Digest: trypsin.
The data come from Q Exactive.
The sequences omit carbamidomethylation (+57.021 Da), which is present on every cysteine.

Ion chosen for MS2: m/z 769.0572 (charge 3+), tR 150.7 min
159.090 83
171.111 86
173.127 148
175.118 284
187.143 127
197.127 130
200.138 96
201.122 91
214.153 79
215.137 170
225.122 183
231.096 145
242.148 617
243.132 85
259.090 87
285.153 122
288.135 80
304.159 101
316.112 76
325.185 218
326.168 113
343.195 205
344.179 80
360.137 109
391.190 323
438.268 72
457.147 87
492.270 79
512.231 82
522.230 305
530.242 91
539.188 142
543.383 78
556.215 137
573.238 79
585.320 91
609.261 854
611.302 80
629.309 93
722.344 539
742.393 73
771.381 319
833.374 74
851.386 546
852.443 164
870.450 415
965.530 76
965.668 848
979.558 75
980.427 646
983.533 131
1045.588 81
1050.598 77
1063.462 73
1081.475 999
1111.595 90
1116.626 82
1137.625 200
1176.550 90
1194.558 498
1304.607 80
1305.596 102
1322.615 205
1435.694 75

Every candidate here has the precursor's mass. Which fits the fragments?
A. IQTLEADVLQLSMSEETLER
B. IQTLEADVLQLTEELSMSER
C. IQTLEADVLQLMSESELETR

B, peptide IQTLEADVLQLTEELSMSER. b and y ions that find a matching peak: 13 for A, 19 for B and 12 for C.

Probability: 0.99
Assignments: int(LS-28) 173.13, y1 175.12, int(TL-28) 187.14, int(TL-18) 197.13, int(LS) 201.12, a2 214.15, int(TL) 215.14, b2-17 225.12, int(TE) 231.10, b2 242.15, int(LE) 243.13, int(EE) 259.09, y2 304.16, int(EAD) 316.11, b3-18 325.19, b3-17 326.17, b3 343.20, int(TLE) 344.18, int(TEE) 360.14, y3 391.19, b4-18 438.27, y4 522.23, b5 585.32, y5 609.26, y6 722.34, b7 771.38, y7-18 833.37, y7 851.39, b8-18 852.44, b8 870.45, b9-18 965.53, y8 980.43, b9 983.53, y9-18 1063.46, y9 1081.48, b10 1111.60, y10-18 1176.55, y10 1194.56, y11-18 1304.61, y11-17 1305.60, y11 1322.62, y12 1435.69